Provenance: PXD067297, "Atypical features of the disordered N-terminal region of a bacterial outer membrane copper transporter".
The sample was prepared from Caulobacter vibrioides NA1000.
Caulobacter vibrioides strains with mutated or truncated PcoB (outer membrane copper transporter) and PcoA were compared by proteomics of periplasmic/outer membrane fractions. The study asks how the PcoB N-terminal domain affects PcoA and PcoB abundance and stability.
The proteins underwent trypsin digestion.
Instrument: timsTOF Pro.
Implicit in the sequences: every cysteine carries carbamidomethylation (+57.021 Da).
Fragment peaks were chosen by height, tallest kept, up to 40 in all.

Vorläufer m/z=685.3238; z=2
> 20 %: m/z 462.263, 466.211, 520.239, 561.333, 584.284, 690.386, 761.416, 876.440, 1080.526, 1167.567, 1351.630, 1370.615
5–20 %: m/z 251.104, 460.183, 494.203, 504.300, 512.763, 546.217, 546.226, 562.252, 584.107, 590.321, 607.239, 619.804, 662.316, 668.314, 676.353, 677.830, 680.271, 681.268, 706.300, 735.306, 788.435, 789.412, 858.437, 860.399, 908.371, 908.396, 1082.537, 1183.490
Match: MASGFDAEVTVSR (0.99)
PTMs: none; Explained intensity: 49%; Bond coverage: 8 of 12; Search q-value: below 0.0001; Source protein: Phosphocarrier protein HPr (CCNA_00241, A0A0H3C344); Protein's organism: Caulobacter vibrioides; Neutral mass: 1368.633 Da
Matched peaks: 462.263 -> y(4) | 561.333 -> y(5) | 690.386 -> y(6) | 761.416 -> y(7) | 876.440 -> y(8) | 1080.526 -> y(10) | 1167.567 -> y(11) | 584.284 -> y(11)^2 | 619.804 -> y(12)^2 | 494.203 -> b(5) | 680.271 -> b(7) | 908.371 -> b(9) | 858.437 -> y(8)-18 | 466.211 -> a(5)